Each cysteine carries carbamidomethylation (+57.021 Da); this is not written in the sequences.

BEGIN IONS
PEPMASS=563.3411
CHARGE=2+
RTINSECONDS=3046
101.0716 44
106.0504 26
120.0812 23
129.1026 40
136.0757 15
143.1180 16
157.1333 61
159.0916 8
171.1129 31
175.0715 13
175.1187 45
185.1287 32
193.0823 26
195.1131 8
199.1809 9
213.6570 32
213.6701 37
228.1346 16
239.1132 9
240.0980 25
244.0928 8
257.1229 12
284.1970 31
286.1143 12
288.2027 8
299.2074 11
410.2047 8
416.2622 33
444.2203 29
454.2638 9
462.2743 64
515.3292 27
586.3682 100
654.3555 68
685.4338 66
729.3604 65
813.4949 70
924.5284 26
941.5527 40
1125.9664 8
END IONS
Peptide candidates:
* ALQQVAVQLR (confidence 99%)
Modified residues: none; Formula: C49H88N16O14; Matched intensity: 52%; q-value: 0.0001; Protein match: CDK5 regulatory subunit-associated protein 2 (Cdk5rap2, Q8K389); Residues: 822-831; Precursor neutral mass: 1124.668 Da
Fragment ions:
101.0716  imm Q
143.1180  int VA-CO
157.1333  a2
171.1129  int VA
175.1187  y1
185.1287  b2
228.1346  int QV
257.1229  int QQ
288.2027  y2
416.2622  y3
515.3292  y4
586.3682  y5
685.4338  y6
813.4949  y7
924.5284  y8-NH3
941.5527  y8

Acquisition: Species sampled: Mus musculus. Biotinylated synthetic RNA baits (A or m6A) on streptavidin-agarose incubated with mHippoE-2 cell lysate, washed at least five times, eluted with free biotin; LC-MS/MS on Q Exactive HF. Sample details: strain: mHippoE-2; material: hippocampal cell line lysate; extract: RNA pulldown, streptavidin-agarose, biotin elution. Proteins were digested with trypsin. Source instrument: Q Exactive HF.